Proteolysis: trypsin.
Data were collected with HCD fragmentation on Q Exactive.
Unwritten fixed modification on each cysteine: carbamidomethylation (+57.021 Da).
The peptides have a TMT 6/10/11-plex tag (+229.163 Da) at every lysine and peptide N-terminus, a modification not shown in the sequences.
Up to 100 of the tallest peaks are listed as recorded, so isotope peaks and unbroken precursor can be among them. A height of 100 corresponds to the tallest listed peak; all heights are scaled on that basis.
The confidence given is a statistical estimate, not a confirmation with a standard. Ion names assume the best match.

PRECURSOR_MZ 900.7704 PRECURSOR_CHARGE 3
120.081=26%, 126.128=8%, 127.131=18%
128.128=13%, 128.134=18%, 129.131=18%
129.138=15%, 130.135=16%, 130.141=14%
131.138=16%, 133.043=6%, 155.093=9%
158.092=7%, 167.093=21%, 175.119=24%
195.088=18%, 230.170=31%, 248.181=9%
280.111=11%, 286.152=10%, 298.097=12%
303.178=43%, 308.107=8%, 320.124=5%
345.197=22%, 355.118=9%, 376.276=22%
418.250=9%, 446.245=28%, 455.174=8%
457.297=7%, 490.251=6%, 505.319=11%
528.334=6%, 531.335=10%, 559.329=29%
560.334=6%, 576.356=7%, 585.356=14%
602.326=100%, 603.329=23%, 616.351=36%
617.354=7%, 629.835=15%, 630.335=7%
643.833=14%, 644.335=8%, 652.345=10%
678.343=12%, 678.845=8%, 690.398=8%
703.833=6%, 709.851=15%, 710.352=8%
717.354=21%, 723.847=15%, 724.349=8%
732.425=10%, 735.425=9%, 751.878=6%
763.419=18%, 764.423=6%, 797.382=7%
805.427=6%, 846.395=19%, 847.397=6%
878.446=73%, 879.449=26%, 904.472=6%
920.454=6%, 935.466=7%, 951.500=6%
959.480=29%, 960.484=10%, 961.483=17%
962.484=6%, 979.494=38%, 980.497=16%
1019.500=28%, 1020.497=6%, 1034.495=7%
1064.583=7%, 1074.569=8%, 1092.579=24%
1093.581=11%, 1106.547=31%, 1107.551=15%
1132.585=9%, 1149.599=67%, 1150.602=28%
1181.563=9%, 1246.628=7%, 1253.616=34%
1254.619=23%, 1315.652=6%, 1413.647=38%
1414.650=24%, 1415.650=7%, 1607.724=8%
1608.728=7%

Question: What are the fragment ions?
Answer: 376.276 y1 +K, 505.319 y2 +E, 576.356 y3 +A, 690.398 y4 +N, 805.427 y5 +D, 920.454 y6 +D, 1034.495 y7 +N, 1181.563 y8 +F, 457.297 b2 +IN, 528.334 b3 +A, 585.356 b4 +G, 732.425 b5 +F, 904.472 b7 +GD, 1019.500 b8 +D, 1132.585 b9 +L, 1246.628 b10 +N, 559.329 y3-NH3, 120.081 imm. F, 133.043 imm. C(cam), 230.170 tag ion, 126.128 tag reporter, 127.131 tag reporter, 128.128 tag reporter, 128.134 tag reporter, 129.131 tag reporter, 129.138 tag reporter, 130.135 tag reporter, 130.141 tag reporter, 131.138 tag reporter, 560.334 y3-NH3 13C, 1020.497 b8 13C

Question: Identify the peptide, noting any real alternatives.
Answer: INAGFGDDLNCIFNDDNAEK - very strong
Further peaks fit a co-eluting peptide: DTIGFDTLGHCFFLEDGIEQR (3+, m/z 900.44): 175.119 y1, 303.178 y2, 446.245 b2, 602.326 y5, 616.351 b4, 717.354 y6, 763.419 b5, 846.395 y7, 878.446 b6, 959.480 y8, 979.494 b7, 1092.579 b8, 1106.547 y9, 1149.599 b9, 1253.616 y10, 1413.647 y11, 1607.724 y13